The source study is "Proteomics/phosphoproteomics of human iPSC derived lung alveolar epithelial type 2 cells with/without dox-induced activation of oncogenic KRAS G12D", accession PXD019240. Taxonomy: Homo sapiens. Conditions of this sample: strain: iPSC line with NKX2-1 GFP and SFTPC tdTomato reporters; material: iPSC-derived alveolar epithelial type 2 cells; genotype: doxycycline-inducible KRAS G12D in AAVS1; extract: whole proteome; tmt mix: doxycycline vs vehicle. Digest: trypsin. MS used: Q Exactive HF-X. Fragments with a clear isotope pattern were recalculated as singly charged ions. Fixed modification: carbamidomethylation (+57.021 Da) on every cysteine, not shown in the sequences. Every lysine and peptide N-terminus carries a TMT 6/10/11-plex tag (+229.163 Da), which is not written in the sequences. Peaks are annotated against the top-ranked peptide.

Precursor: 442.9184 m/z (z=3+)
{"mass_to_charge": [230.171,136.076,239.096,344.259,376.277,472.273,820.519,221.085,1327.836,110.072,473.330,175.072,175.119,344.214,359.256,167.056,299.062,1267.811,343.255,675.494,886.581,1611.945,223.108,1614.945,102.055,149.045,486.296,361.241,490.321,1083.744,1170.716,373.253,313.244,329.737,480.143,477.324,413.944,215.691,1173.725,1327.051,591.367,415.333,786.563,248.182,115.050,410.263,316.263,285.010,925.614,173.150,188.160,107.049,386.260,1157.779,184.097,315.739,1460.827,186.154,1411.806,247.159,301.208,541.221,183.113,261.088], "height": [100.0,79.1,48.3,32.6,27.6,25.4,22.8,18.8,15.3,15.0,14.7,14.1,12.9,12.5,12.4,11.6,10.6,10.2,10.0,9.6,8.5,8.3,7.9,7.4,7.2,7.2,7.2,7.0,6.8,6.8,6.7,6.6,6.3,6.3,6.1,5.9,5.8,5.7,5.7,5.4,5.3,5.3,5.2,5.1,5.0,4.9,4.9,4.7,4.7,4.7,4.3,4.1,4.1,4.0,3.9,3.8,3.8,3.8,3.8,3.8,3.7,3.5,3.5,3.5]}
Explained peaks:
230.171 cleaved tag
136.076 imm. Y
376.277 y1
472.273 b2
344.214 b1
477.324 y2
591.367 y3
First choice: NQYTNTK
Estimated confidence: 95%
PTMs: only the fixed ones | Monoisotopic mass: 1325.7345 Da | Mass error: -0.9 ppm | Explained intensity: 34% | Bonds covered: 5 of 6 | From protein: RNA-binding protein 27 (RBM27, Q9P2N5) | Location: 595-601 | Order taken from the database: Y3-T4